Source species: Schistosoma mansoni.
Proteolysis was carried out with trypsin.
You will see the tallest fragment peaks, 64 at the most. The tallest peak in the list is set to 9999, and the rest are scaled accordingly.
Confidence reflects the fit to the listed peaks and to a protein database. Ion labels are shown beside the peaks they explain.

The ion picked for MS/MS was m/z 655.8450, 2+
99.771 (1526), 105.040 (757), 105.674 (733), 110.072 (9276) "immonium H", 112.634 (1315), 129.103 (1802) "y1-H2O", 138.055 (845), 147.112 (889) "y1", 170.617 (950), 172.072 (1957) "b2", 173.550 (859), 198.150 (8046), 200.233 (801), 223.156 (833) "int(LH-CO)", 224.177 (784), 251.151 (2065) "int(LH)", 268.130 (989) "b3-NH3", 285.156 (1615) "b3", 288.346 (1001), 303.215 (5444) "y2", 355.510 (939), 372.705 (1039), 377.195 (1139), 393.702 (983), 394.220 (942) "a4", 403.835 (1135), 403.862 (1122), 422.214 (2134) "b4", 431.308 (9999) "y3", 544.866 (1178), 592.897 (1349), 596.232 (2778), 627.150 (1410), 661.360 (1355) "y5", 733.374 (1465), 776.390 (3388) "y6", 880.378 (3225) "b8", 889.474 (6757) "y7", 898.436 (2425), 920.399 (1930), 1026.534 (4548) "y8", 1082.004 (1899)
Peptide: NGLHLDDDKRK (secure, 99%)
Modifications: none | Mass error: +1.2 ppm | Share of listed intensity explained: 60% | Backbone bonds with an ion: 8 of 10 | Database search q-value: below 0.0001